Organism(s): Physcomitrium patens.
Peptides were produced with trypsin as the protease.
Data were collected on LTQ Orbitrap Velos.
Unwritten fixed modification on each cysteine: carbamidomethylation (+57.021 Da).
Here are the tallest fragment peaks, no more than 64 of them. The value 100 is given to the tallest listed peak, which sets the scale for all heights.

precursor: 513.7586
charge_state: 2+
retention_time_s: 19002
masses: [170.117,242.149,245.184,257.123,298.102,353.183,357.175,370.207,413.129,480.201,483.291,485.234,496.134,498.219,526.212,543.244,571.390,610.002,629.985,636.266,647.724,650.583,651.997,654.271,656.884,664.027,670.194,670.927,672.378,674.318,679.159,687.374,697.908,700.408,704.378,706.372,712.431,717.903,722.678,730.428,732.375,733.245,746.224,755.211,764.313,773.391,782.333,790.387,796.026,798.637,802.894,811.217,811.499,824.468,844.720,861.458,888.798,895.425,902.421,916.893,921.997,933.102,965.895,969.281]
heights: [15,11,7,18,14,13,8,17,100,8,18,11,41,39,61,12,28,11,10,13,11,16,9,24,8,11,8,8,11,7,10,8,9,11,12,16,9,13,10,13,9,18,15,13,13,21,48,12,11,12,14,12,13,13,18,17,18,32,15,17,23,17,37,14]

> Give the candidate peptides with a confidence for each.
1. (pyro)-QDADLQQIL (99%)

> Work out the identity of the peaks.
245.184 = y2, 298.102 = b3, 357.175 = internal DLQ, 370.207 = internal LQQ, 413.129 = b4, 483.291 = y4-H2O, 485.234 = internal DLQQ, 498.219 = a5, 526.212 = b5, 636.266 = b6-H2O, 654.271 = b6, 764.313 = b7-H2O, 782.333 = b7

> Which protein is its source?
SNU114 homolog (LOC112283928, A9STM2), residues 974 to 982; it is shared, with other genes numbering 1.